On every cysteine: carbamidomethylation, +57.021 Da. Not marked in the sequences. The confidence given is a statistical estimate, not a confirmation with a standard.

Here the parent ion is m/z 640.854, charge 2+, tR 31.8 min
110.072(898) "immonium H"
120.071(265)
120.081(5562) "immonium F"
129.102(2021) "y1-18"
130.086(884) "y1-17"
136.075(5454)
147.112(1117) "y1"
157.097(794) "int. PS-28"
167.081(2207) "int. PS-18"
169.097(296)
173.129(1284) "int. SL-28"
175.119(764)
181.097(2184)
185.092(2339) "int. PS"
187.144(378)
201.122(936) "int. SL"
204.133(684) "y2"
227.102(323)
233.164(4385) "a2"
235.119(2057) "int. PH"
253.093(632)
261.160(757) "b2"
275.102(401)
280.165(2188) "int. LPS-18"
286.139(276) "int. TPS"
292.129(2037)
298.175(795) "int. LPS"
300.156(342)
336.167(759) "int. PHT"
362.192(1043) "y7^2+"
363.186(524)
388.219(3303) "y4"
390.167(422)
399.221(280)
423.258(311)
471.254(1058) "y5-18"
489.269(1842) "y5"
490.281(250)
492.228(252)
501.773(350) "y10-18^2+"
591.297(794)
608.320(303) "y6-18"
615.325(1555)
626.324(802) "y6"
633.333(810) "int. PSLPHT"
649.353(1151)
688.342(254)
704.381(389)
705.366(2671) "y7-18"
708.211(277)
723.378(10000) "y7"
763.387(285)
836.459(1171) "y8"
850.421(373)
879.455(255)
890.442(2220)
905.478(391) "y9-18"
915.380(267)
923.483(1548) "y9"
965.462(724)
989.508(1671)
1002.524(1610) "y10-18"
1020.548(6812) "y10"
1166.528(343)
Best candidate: FLPSLPHTPSGK
Certainty: high, 99%
Modified residues: none; Chemical formula: C60H93N15O16; Monoisotopic mass: 1279.6925 Da; Share of listed intensity explained: 71%

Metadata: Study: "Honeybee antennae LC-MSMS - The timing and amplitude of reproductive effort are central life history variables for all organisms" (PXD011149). Organism: Apis mellifera. Protease for the digest: trypsin. These spectra were measured on Q Exactive.